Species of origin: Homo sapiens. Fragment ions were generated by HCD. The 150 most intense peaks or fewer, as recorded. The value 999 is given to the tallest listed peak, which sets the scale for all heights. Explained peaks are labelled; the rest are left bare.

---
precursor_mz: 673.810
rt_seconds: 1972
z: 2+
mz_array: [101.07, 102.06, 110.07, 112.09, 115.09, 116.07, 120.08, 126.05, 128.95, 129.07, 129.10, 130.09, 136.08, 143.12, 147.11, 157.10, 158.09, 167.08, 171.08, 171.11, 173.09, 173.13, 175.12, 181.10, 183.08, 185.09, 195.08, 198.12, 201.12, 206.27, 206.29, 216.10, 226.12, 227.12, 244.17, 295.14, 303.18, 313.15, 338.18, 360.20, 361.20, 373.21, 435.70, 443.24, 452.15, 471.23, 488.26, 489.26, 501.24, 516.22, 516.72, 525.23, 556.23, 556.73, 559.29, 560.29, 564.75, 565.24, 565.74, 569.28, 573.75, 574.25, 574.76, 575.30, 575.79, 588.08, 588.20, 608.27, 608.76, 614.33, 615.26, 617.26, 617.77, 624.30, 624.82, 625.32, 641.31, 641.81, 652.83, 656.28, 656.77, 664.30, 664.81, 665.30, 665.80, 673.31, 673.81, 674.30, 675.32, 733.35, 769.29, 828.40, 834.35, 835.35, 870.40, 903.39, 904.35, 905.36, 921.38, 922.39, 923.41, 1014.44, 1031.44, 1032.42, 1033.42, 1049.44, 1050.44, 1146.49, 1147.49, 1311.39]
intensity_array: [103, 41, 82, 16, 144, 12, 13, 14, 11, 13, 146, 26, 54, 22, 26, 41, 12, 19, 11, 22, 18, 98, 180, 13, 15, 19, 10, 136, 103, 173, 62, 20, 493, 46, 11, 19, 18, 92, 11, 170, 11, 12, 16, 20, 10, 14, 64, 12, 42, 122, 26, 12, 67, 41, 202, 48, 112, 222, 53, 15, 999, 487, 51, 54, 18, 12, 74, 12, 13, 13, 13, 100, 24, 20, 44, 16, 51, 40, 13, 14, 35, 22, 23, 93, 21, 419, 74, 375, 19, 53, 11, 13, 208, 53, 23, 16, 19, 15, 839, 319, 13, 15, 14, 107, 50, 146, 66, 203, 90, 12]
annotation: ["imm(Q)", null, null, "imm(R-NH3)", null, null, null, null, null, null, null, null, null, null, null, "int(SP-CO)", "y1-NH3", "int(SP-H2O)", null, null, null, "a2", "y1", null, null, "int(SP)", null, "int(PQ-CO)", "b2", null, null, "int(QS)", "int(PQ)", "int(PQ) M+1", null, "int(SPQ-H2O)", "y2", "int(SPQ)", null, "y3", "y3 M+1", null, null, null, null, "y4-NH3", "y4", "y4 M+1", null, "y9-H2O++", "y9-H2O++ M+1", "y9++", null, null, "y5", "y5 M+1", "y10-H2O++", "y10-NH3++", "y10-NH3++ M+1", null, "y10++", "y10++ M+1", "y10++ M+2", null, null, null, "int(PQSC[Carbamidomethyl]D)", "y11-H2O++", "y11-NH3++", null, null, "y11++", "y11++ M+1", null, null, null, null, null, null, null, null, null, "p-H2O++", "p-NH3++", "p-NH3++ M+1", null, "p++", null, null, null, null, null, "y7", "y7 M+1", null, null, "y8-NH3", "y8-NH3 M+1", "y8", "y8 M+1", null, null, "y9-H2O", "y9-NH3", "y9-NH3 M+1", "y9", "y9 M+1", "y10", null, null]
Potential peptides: {"ISPQSC[Carbamidomethyl]DAQGQR": 0.99}
PTMs: carbamidomethylation on C6
Explained intensity: 71%
Backbone bonds with an ion: 10 of 11
Protein's organism: Homo sapiens
Measured neutral mass: 1345.605 Da